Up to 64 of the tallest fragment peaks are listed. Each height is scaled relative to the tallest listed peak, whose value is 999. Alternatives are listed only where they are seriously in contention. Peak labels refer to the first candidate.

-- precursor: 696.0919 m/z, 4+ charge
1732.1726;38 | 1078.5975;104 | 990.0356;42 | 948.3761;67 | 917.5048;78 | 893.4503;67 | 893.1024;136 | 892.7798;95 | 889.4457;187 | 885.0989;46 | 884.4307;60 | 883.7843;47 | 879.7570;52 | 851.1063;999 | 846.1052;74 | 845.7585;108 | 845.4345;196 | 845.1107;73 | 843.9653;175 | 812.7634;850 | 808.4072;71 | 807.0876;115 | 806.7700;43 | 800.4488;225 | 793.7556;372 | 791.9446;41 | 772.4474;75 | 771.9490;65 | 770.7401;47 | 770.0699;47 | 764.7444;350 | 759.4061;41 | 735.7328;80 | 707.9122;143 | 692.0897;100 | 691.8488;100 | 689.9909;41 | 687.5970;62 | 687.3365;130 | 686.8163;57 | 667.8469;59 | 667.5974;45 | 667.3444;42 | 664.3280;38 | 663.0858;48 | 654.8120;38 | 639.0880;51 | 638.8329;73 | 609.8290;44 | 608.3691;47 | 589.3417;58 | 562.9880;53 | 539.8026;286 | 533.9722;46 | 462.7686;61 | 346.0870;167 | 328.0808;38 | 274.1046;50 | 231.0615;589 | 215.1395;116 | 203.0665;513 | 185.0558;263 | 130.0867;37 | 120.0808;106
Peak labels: 120.0808 imm. F; 130.0867 y1-NH3; 203.0665 a2; 215.1395 int(TL); 231.0615 b2; 328.0808 b3-H2O; 346.0870 b3; 533.9722 y15+++; 562.9880 y16+++; 608.3691 y11++; 609.8290 y24++++; 691.8488 parent-NH3++++; 707.9122 y13++; 735.7328 y21+++; 764.7444 y22+++; 771.9490 y14++; 772.4474 y14++ M+1; 791.9446 y15-NH3++; 793.7556 y23+++; 800.4488 y15++; 812.7634 y24+++; 843.9653 y16++; 851.1063 y25+++; 889.4457 y26+++; 917.5048 y17++; 948.3761 b10
Call: DDDGSSARGSFSGQAQPLRTLRSTSGK
Reliability: 90%
Modified residues: none
Calculated mass: 2780.3438 Da
Mass error: -1.9 ppm
Backbone bonds with an ion: 12 of 26
Protein match: TBC1 domain family member 5 (TBC1D5, Q92609)
Protein positions: 721-747
Taxon: Homo sapiens

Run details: Species sampled: Homo sapiens. Protease for the digest: trypsin. Fragmentation mode: HCD.